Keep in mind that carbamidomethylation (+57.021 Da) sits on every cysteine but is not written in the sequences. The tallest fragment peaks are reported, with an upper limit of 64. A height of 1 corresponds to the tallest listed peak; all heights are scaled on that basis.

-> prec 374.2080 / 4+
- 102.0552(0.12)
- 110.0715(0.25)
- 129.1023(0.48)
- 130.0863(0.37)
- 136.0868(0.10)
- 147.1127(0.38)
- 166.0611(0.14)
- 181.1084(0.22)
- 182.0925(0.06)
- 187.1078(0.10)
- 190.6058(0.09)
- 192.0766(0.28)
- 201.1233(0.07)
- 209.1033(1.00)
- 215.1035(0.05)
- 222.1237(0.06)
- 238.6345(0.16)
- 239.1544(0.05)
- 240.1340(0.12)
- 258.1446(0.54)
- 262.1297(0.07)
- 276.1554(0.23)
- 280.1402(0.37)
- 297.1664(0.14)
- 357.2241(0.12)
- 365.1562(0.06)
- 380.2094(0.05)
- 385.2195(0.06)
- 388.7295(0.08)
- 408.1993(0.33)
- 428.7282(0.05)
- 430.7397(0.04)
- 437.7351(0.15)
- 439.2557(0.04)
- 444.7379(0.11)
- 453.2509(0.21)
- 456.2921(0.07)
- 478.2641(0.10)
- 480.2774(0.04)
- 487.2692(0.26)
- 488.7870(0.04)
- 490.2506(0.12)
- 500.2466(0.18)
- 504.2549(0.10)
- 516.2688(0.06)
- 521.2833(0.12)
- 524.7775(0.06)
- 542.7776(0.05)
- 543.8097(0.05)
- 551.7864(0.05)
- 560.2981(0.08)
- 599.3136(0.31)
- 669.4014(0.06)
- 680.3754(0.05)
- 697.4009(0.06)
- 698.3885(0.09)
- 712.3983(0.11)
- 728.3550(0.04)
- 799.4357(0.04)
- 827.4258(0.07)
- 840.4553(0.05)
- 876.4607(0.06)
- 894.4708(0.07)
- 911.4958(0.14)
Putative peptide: AHAQLVREVDVEK
Posterior probability: 99%
Formula: C64H108N20O21
Calculated mass: 1492.7998 Da
Mass error: +2.1 ppm
Cleavages seen: 11 of 12
Source protein: Guanine nucleotide-binding protein G(q) subunit alpha (GNAQ, P50148)
Location: 108-120
Protein's organism: Homo sapiens
Ions assigned:
102.06: imm E
110.07: imm H
129.10: y1-18
130.09: y1-17
147.11: y1
181.11: a2
187.11: int VD-28
209.10: b2
215.10: int VD
258.14: y2-18
262.13: b3-18
276.16: y2
280.14: b3
385.22: int VRE
388.73: b7^2
408.20: b4
428.73: y7-18^2
437.74: y7^2
444.74: b8-17^2
453.25: b8^2
478.26: y8-18^2
487.27: y8^2
490.25: y4
500.25: int REVD
504.25: b5-17
521.28: b5
543.81: y9^2
551.79: b10-17^2
560.30: b10^2

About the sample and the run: Species sampled: Homo sapiens. The sample: method: Q Exactive, LC-MS/MS. For digestion, trypsin was used. Acquired with HCD fragmentation.